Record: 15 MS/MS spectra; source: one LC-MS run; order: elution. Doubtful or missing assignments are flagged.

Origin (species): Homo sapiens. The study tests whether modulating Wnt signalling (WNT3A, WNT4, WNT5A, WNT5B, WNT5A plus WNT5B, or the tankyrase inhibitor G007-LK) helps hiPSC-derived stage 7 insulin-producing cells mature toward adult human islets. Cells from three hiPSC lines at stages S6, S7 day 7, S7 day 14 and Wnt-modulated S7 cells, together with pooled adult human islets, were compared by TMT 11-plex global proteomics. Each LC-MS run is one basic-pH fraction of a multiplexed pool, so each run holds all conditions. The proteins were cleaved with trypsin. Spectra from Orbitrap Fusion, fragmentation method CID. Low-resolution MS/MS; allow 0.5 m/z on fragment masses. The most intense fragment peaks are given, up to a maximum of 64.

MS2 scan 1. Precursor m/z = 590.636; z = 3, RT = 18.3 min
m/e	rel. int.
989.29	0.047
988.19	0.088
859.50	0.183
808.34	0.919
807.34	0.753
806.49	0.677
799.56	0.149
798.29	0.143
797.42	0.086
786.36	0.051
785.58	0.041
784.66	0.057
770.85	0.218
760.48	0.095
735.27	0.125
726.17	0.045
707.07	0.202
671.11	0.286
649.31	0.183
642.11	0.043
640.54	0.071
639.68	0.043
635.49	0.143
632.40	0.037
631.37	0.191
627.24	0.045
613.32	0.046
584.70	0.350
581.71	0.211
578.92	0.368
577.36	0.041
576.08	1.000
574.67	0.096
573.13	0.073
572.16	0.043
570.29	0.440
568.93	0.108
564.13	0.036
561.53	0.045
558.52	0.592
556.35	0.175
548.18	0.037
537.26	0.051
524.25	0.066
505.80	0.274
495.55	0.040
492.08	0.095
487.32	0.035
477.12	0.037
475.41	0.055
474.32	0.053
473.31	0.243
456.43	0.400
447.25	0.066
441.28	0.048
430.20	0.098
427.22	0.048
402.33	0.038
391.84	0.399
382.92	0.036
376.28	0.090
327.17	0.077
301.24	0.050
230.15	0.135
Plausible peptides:
1. (tmt)-AEGAATEEEGTPK(tmt) and a sodium ion in place of a proton (+21.982 Da), position not fixed by the fragments (prob. 90%)
Fragment matches: [(558.52, "b4"), (570.29, "b9++"), (456.43, "y6++"), (391.84, "y5++"), (584.70, "p-H2O+++"), (671.11, "y11++"), (473.31, "y2"), (631.37, "y4"), (859.50, "b7"), (649.31, "b11++"), (556.35, "y3-H2O"), (735.27, "y12++"), (430.20, "b2 or b7++"), (376.28, "y1"), (474.32, "y2 13C"), (301.24, "b1"), (613.32, "y4-H2O"), (402.33, "a2"), (632.40, "y4 13C"), (487.32, "b3")]

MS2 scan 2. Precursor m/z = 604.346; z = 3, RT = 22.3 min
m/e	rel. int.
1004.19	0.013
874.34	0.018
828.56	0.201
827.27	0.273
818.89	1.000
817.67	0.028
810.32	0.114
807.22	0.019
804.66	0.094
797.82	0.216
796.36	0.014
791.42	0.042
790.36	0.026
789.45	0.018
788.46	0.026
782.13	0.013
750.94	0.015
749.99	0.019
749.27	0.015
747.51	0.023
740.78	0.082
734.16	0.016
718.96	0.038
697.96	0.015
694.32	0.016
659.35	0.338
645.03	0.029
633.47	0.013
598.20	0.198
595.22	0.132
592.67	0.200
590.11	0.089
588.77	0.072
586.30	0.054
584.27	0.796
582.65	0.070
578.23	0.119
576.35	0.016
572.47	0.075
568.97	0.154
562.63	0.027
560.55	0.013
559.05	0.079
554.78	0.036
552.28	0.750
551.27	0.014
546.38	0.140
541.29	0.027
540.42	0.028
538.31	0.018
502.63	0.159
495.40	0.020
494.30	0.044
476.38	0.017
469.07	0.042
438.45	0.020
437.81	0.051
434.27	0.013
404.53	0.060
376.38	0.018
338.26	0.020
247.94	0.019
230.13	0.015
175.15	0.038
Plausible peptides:
1. (tmt)-SAK(tmt)EEIAEYRR at M+1 (prob. 98%)
Explained intensity: 35%
Fragment matches: [(818.89, "b10++"), (659.35, "b8++"), (598.20, "p-H2O+++"), (502.63, "b5++"), (546.38, "b10+++"), (740.78, "b9++"), (559.05, "b6++"), (404.53, "y6++"), (437.81, "b4++"), (494.30, "y3"), (175.15, "y1"), (747.51, "y10++"), (495.40, "y3 13C")]

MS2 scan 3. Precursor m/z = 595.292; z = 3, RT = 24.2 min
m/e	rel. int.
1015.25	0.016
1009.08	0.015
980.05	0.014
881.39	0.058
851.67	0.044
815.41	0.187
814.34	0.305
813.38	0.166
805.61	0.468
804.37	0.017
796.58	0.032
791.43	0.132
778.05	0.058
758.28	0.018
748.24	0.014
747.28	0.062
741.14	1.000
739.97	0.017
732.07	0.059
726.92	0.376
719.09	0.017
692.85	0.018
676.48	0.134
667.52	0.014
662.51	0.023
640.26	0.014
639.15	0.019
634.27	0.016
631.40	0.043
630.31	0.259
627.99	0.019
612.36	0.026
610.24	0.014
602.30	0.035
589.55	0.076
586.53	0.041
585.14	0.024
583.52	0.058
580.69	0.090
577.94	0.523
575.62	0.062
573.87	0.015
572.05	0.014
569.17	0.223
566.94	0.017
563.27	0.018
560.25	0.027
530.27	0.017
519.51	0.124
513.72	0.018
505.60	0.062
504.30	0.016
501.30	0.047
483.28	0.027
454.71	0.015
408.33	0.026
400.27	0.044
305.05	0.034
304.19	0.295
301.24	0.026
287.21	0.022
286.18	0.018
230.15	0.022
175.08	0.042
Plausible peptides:
1. (tmt)-AVTEQGAELSNEER with a sodium ion in place of a proton (+21.982 Da); the site is not settled (prob. 90%)
Fragment matches: [(741.14, "b12++"), (577.94, "y10++"), (805.61, "b13++"), (304.19, "y2"), (630.31, "b4"), (569.17, "y10-NH3++ or y10-H2O++"), (676.48, "b11++"), (519.51, "b8++"), (747.28, "y6"), (501.30, "b3"), (400.27, "b2"), (631.40, "b4 13C"), (175.08, "y1"), (483.28, "b3-H2O"), (301.24, "b1"), (612.36, "b4-H2O"), (748.24, "y6 13C")]

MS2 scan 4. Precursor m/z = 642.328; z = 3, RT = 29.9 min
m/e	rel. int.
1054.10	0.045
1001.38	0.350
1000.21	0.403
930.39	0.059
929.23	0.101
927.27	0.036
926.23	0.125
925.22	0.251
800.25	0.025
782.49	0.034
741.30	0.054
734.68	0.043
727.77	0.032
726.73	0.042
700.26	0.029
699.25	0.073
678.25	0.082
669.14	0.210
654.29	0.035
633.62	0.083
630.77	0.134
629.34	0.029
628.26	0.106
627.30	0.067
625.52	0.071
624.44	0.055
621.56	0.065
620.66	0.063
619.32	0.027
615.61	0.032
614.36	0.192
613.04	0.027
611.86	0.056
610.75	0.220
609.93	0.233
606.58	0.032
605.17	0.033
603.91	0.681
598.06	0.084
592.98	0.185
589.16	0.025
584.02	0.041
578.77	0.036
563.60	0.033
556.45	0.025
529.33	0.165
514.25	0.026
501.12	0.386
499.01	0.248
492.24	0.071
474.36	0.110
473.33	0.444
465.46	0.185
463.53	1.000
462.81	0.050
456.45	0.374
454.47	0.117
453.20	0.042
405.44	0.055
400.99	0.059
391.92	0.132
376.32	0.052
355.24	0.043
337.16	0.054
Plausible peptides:
1. (tmt)-ETPAATEAPSST(ph)PK(tmt) (prob. 65%)
2. (tmt)-ETPAATEAPSS(ph)TPK(tmt) (prob. 30%)
Fragment matches (best match): [(463.53, "y6++"), (473.33, "y2"), (1000.21, "b8"), (501.12, "b8++"), (925.22, "y6"), (499.01, "y7++"), (465.46, "b7++"), (592.98, "b10++"), (926.23, "y6 13C"), (474.36, "y2 13C"), (628.26, "b4"), (929.23, "b7"), (678.25, "b12-H3PO4++"), (699.25, "b5"), (930.39, "b7 13C"), (741.30, "y4"), (734.68, "y13-H3PO4++"), (654.29, "y3"), (700.26, "b5 13C"), (629.34, "b4 13C"), (514.25, "y8-H3PO4++"), (800.25, "b6")]

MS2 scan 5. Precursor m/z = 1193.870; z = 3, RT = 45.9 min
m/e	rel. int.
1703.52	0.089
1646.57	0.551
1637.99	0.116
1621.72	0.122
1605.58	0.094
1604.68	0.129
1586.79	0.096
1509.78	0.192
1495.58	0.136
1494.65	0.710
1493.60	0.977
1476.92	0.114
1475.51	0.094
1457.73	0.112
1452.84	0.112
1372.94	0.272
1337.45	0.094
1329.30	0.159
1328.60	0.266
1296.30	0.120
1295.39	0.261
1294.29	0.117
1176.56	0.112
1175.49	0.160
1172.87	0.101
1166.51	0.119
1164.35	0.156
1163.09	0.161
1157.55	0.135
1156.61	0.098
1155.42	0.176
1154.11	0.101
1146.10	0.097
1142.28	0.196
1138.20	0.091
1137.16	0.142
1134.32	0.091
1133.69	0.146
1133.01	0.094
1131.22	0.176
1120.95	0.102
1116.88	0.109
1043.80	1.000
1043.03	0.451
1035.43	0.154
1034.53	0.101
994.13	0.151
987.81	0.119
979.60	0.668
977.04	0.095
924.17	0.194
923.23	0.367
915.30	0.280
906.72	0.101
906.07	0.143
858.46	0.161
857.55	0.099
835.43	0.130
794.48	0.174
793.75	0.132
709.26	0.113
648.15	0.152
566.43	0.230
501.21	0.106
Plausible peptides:
1. (tmt)-AAEAHVDAHYYEQNEQPTGTC(cam)AAC(cam)ITGDNR at M+1 (prob. 65%)
2. (tmt)-AAEAHVDAHYYEQ(deam)NEQPTGTC(cam)AAC(cam)ITGDNR (prob. 15%)
3. (tmt)-AAEAHVDAHYYEQN(deam)EQPTGTC(cam)AAC(cam)ITGDNR (prob. 15%)
Fragment matches (best match): [(1043.80, "b16++"), (1493.60, "y14"), (1494.65, "y14 13C"), (979.60, "b15++"), (923.23, "b7"), (1372.94, "b23++"), (1295.39, "y12"), (566.43, "b9++"), (1142.28, "b18++"), (924.17, "b7 13C"), (1131.22, "b9"), (648.15, "y12++ or b10++"), (906.07, "y8"), (1137.16, "y10"), (793.75, "b12++"), (835.43, "y7"), (1621.72, "y15"), (1296.30, "y12 13C"), (1294.29, "b10"), (709.26, "b5"), (1452.84, "b24++"), (1457.73, "b11"), (501.21, "b3"), (1337.45, "b22++"), (1475.51, "y14-H2O"), (1138.20, "y10 13C")]

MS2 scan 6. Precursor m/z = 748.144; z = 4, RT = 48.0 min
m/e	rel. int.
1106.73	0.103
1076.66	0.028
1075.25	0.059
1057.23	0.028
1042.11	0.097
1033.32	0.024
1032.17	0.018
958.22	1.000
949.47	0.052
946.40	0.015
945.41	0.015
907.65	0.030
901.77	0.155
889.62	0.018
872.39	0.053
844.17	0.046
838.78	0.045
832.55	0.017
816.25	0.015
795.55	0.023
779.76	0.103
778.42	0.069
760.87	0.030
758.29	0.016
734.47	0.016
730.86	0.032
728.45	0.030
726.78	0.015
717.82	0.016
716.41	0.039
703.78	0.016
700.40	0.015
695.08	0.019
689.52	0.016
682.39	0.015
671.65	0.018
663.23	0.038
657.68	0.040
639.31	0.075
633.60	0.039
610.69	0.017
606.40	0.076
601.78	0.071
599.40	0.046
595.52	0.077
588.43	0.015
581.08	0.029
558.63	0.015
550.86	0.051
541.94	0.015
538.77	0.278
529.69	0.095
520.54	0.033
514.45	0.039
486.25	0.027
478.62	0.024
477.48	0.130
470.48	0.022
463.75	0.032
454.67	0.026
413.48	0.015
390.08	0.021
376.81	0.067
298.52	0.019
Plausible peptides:
1. (tmt)-QAEVANQETK(tmt)EDLPAEN(deam)GETK(tmt) (prob. 95%)
Explained intensity: 59%
Fragment matches: [(958.22, "b13++"), (538.77, "y8++"), (901.77, "b12++"), (477.48, "y2"), (1106.73, "b16++"), (779.76, "b10++"), (1042.11, "b15++"), (606.40, "y3"), (639.31, "b4-H2O"), (778.42, "y5"), (844.17, "b11++"), (907.65, "y6"), (728.45, "b5"), (478.62, "y2 13C")]

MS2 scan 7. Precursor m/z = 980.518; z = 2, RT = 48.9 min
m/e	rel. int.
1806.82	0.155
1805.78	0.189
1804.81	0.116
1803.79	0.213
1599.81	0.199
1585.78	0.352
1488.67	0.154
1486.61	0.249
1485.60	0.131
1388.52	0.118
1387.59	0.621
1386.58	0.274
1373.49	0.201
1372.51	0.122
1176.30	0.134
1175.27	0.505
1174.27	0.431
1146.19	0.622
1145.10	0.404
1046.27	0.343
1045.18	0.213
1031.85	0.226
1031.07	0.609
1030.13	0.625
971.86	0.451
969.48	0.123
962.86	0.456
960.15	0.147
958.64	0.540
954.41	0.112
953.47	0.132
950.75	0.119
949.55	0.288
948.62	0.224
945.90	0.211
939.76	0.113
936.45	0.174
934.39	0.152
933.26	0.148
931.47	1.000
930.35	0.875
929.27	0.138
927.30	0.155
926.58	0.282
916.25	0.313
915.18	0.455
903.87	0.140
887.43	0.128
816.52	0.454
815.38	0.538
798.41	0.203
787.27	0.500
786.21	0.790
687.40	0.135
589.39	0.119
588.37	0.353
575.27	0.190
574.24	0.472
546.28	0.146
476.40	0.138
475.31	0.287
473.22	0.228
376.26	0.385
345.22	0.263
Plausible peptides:
1. (tmt)-DQTPDEN(deam)DQVIVK(tmt) (prob. 98%)
Explained intensity: 43%
Fragment matches: [(930.35, "y6"), (786.21, "b5"), (1030.13, "b7"), (815.38, "y5"), (787.27, "b5 13C"), (574.24, "b3"), (915.18, "b6"), (1174.27, "y8"), (1145.10, "b8"), (376.26, "y1"), (588.37, "y3"), (916.25, "b6 13C"), (475.31, "y2"), (1386.58, "y10"), (345.22, "b1"), (473.22, "b2"), (798.41, "y5-NH3"), (575.27, "b3 13C"), (546.28, "a3"), (687.40, "y4"), (1485.60, "b11"), (1372.51, "b10"), (589.39, "y3 13C")]

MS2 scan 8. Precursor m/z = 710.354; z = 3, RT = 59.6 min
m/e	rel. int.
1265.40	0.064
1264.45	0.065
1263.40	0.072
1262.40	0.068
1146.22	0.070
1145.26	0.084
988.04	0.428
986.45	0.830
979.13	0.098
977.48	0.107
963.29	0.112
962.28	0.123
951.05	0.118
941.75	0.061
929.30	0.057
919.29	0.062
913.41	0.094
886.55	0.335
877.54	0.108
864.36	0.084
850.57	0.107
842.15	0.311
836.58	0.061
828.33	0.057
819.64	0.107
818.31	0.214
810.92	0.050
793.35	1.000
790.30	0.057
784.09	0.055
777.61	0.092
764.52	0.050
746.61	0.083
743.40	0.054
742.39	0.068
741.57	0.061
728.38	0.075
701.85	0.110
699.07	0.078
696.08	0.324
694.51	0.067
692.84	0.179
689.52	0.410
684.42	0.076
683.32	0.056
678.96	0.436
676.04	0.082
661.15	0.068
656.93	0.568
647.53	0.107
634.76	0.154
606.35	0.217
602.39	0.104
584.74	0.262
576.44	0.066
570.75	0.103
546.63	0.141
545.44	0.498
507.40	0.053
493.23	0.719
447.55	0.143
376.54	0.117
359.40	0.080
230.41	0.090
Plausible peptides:
1. (tmt)-EADGSETPEPFAAEAK(tmt) plus a sodium ion in place of a proton (+21.982 Da), site not determined (prob. 90%)
Fragment matches: [(793.35, "y13++"), (545.44, "b3"), (689.52, "b5"), (842.15, "b14++"), (584.74, "b9++"), (818.31, "b6"), (447.55, "y2"), (546.63, "b3 13C"), (376.54, "y1"), (647.53, "y4"), (850.57, "y14++"), (602.39, "b4"), (777.61, "b13++"), (576.44, "y3"), (784.09, "y13-H2O++"), (764.52, "y12++")]

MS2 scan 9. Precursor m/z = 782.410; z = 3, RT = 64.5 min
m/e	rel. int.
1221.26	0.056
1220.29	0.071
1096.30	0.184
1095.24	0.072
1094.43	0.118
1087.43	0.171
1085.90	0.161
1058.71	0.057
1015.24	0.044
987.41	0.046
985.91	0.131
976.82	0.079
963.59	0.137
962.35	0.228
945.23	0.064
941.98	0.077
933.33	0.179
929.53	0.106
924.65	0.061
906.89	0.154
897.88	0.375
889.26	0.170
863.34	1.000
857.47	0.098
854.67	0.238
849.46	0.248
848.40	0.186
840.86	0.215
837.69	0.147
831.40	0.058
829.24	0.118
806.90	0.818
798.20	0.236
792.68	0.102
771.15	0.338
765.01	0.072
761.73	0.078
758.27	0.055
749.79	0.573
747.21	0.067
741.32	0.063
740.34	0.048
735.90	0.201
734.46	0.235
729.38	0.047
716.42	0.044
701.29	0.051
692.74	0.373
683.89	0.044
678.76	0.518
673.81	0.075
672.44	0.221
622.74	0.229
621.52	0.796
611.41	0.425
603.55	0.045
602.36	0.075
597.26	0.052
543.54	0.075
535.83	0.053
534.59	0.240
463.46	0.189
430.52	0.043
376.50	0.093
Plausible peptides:
1. (tmt)-SLLEGQED(-h2o)HYNNLSASK(tmt) (prob. 60%)
2. (tmt)-SLLEGQE(-h2o)DHYNNLSASK(tmt) (prob. 10%)
Fragment matches (best match): [(863.34, "b13++"), (621.52, "y4"), (749.79, "b11++"), (692.74, "b10++"), (534.59, "y3"), (734.46, "y5"), (962.35, "y7"), (672.44, "b4"), (735.90, "y11-H2O++"), (463.46, "y2"), (848.40, "y6"), (933.33, "b15-H2O++ or b15-NH3++"), (906.89, "b14++"), (837.69, "y13++"), (985.91, "b16++"), (857.47, "b6"), (376.50, "y1"), (941.98, "b15++"), (543.54, "b3"), (729.38, "b5"), (1015.24, "y16++"), (716.42, "y5-H2O")]

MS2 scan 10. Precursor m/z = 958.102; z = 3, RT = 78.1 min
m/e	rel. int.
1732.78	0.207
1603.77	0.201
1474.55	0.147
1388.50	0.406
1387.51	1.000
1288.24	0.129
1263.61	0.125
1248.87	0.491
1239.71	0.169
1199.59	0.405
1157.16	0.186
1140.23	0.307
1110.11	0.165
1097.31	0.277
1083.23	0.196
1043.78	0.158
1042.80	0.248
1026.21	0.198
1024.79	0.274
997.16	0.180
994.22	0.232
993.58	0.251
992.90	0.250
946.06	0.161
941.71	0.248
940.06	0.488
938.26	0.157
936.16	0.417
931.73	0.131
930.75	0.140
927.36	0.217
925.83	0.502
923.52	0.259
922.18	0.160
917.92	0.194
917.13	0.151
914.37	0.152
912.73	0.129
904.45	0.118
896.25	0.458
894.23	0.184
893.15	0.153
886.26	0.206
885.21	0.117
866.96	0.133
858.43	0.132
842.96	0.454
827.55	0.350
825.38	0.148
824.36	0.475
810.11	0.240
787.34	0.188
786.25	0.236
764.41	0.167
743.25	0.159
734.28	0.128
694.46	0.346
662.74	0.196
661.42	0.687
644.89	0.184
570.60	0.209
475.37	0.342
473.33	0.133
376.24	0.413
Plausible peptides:
1. (tmt)-EDTGTYTC(cam)MVSEEGGN(deam)SYGEVK(tmt) (prob. 85%)
Explained intensity: 50%
Fragment matches: [(1387.51, "b10"), (661.42, "y4"), (1248.87, "b21++"), (824.36, "y5"), (896.25, "b6"), (376.24, "y1"), (1388.50, "b10 13C"), (1199.59, "b20++"), (694.46, "b10++"), (475.37, "y2"), (1140.23, "y9"), (1097.31, "b18-H2O++"), (1024.79, "b17++"), (1732.78, "b13"), (886.26, "b14-H2O++"), (1603.77, "b12"), (1026.21, "y7"), (1083.23, "y8"), (644.89, "b9++"), (743.25, "y12++"), (938.26, "y15++"), (825.38, "y5 13C"), (1474.55, "b11"), (866.96, "b13++"), (858.43, "y14++"), (734.28, "y12-H2O++")]

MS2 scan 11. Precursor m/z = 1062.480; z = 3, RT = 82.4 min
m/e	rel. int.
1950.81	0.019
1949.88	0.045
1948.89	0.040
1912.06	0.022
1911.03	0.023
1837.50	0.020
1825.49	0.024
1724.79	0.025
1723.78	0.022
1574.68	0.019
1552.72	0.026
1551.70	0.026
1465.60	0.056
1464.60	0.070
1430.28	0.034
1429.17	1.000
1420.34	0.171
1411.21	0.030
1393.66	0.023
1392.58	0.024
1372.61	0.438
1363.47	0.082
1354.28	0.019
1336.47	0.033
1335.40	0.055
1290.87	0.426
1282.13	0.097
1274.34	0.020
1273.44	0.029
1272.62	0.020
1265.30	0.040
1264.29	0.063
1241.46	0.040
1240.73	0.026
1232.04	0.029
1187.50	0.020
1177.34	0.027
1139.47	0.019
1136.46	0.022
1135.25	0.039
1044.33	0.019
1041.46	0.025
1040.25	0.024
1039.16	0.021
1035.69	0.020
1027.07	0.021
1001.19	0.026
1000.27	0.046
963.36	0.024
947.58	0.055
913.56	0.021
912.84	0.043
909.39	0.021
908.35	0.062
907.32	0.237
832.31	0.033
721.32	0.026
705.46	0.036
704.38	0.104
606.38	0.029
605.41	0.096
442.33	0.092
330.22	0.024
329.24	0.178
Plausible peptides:
1. (tmt)-TC(cam)ETGEPMEAESGDTSSEGPAQ(deam)VYLPGR (prob. 40%)
2. (tmt)-TC(cam)ETGEPMEAESGDTSSEGPAQVYLPGR at M+1 (prob. 30%)
Fragment matches (best match): [(1429.17, "b25++"), (1372.61, "b24++"), (1290.87, "b23++"), (907.32, "b6"), (329.24, "y3"), (1420.34, "b25-H2O++"), (704.38, "y6"), (1282.13, "b23-H2O++"), (605.41, "y5"), (442.33, "y4"), (1363.47, "b24-H2O++"), (1464.60, "b11"), (908.35, "b6 13C"), (1465.60, "b11 13C"), (1335.40, "b10"), (947.58, "b16-H2O++"), (912.84, "b15++"), (1241.46, "b22++"), (705.46, "y6 13C"), (1336.47, "b10 13C"), (606.38, "y5 13C"), (1552.72, "b12 13C"), (1551.70, "b12"), (721.32, "b4"), (1724.79, "b14 13C"), (1041.46, "y10-NH3"), (1723.78, "b14"), (1187.50, "y11")]

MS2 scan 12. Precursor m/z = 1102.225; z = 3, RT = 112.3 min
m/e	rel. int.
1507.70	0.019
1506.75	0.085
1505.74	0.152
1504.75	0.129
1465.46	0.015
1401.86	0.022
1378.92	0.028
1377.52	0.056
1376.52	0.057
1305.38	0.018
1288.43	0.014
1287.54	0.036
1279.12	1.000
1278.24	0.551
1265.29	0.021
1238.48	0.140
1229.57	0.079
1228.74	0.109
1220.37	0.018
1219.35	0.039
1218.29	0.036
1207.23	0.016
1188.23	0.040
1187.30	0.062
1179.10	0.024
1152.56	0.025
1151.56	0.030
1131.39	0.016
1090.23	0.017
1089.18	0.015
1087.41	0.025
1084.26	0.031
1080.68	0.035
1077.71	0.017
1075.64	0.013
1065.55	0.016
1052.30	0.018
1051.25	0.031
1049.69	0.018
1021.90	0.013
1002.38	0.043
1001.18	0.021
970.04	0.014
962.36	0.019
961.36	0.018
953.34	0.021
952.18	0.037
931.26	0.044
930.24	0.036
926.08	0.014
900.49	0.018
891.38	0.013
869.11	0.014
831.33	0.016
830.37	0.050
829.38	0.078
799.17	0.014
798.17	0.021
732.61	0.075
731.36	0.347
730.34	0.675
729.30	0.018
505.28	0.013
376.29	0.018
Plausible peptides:
1. (tmt)-IGTETTEGAESAQPEAEELEATVPQEK(tmt) at M+2 (prob. 95%)
Explained intensity: 42%
Fragment matches: [(730.34, "y4"), (1278.24, "b23-H2O++"), (1505.74, "b13 13C"), (1504.75, "b13"), (1228.74, "b22-H2O++"), (829.38, "y5"), (1187.30, "b21++"), (1376.52, "b12"), (1377.52, "b12 13C"), (830.37, "y5 13C"), (1151.56, "b20++"), (1401.86, "y24++")]

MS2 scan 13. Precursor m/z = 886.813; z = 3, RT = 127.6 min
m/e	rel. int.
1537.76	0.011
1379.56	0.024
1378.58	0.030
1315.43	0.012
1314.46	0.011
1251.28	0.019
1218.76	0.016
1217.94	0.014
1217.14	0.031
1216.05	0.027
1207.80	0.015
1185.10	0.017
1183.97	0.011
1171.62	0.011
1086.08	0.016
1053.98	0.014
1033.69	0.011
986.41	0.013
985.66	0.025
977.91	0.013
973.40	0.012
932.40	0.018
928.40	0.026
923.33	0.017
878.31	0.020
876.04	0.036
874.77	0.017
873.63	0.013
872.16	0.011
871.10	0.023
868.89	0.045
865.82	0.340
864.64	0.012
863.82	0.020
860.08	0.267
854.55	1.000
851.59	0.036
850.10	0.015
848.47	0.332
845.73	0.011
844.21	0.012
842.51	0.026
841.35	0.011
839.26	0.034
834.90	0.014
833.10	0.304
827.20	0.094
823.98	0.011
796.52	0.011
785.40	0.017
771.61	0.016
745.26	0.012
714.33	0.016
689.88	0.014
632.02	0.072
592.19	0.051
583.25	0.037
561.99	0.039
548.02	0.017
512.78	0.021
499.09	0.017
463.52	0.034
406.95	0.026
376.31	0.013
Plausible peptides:
1. (tmt)-RK(tmt)S(ph)LVGTPYWM(ox)APELISR (prob. 85%)
2. (tmt)-RK(tmt)SLVGT(ph)PYWM(ox)APELISR (prob. 5%)
Explained intensity: 45%
Fragment matches (best match): [(854.55, "p-H3PO4+++"), (865.82, "y15-H2O++"), (592.19, "b7-H3PO4++"), (561.99, "b5++"), (463.52, "b4-H3PO4++"), (1378.58, "y11"), (406.95, "b3-H3PO4++"), (928.40, "b11-H2O++"), (1379.56, "y11 13C"), (863.82, "b10++")]

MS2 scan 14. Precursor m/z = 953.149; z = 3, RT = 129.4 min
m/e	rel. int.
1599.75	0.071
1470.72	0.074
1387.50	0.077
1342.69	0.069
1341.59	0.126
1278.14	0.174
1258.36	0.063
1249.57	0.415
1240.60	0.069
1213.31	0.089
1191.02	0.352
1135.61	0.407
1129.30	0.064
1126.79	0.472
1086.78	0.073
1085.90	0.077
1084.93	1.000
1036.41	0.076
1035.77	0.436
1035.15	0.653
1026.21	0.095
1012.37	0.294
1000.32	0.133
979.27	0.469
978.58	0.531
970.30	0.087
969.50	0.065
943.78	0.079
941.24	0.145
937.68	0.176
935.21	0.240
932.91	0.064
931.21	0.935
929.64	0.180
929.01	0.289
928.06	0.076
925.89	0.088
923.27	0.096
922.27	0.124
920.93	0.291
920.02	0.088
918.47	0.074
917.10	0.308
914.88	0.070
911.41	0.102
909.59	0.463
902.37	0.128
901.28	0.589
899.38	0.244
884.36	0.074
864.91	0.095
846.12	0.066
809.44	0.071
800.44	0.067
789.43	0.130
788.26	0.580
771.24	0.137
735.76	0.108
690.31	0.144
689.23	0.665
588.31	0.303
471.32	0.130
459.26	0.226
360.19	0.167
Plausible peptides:
1. (tmt)-GALN(deam)GQGALNSQEEEEVIVTEVGQR (prob. 90%)
Explained intensity: 61%
Fragment matches: [(1084.93, "b19++"), (689.23, "y6"), (901.28, "y8"), (788.26, "y7"), (978.58, "b17++"), (1126.79, "b20-H2O++ or b10"), (1035.77, "b18++"), (1249.57, "b22++"), (1135.61, "b20++"), (1191.02, "b21-H2O++"), (588.31, "y5"), (1012.37, "b9"), (899.38, "b8"), (459.26, "y4"), (929.64, "b16++"), (1278.14, "b23++"), (360.19, "y3"), (690.31, "y6 13C"), (771.24, "b6"), (1000.32, "y9"), (471.32, "b3"), (789.43, "y7 13C"), (902.37, "y8 13C"), (1341.59, "b12"), (735.76, "b13++"), (864.91, "b15++"), (1213.31, "b11"), (1387.50, "y12"), (884.36, "y8-NH3"), (1470.72, "b13"), (1599.75, "b14"), (1342.69, "b12 13C"), (1129.30, "y10"), (1258.36, "y11")]

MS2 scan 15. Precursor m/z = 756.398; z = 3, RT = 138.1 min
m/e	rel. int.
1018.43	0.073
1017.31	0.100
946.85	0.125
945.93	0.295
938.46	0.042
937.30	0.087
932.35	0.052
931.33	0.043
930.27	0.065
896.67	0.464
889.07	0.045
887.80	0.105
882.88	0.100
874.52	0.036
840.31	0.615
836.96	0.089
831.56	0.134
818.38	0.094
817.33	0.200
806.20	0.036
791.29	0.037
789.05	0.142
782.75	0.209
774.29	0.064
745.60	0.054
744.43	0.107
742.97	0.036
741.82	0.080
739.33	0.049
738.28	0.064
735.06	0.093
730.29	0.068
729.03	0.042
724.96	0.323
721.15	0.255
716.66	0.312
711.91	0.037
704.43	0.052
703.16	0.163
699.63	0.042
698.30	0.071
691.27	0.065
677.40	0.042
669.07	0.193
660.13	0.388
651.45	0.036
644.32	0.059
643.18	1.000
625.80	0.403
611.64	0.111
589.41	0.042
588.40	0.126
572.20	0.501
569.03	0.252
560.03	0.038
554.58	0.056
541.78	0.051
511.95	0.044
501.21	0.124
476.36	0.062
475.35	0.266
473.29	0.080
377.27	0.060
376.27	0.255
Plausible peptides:
1. (tmt)-YFHDDDNLSLNDLVK(tmt) at M+1 (prob. 95%)
Explained intensity: 34%
Fragment matches: [(840.31, "b12++"), (896.67, "b13++"), (945.93, "b14++"), (475.35, "y2"), (376.27, "y1"), (569.03, "b7++"), (782.75, "b11++"), (817.33, "y5"), (669.07, "b9++"), (588.40, "y3"), (818.38, "y5 13C"), (476.36, "y2 13C"), (377.27, "y1 13C"), (677.40, "b3"), (589.41, "y3 13C")]